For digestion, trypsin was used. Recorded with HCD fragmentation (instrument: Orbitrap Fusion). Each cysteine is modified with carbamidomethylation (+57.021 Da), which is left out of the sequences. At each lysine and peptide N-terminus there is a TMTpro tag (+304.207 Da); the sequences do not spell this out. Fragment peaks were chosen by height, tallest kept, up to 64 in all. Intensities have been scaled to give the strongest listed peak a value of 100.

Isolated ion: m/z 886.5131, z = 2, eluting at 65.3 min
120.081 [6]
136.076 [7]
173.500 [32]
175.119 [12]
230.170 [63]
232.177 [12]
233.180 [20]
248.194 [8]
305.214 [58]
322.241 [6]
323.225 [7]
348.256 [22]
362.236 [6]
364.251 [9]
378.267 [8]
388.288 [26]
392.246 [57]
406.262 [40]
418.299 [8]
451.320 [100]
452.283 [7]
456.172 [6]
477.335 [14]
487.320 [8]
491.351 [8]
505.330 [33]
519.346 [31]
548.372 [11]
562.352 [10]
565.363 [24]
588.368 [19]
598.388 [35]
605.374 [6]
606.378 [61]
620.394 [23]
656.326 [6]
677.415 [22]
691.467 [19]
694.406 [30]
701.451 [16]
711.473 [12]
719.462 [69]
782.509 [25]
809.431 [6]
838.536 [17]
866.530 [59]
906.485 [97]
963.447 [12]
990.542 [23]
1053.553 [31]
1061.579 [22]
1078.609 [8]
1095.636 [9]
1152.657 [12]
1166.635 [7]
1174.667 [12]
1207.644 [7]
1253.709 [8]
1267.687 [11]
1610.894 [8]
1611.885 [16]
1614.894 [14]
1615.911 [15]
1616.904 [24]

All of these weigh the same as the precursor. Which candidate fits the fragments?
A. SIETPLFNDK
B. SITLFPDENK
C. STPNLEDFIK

SITLFPDENK, choice B. The b and y ions that match come to 4 for A, 15 for B and 3 for C.

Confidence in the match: 90%
Assigned peaks: {"F immonium": 120.081, "whole tag": 305.214, "a1": 364.251, "b1": 392.246, "y1": 451.320, "internal PDEN": 456.172, "a2": 477.335, "b2-H2O": 487.320, "b2": 505.330, "y2": 565.363, "b3-H2O": 588.368, "b3": 606.378, "a4": 691.467, "y3": 694.406, "b4-H2O": 701.451, "b4": 719.462, "y4": 809.431, "a5": 838.536, "b5": 866.530, "y5": 906.485, "y6": 1053.553, "b7": 1078.609, "y7": 1166.635, "b8": 1207.644, "y8": 1267.687}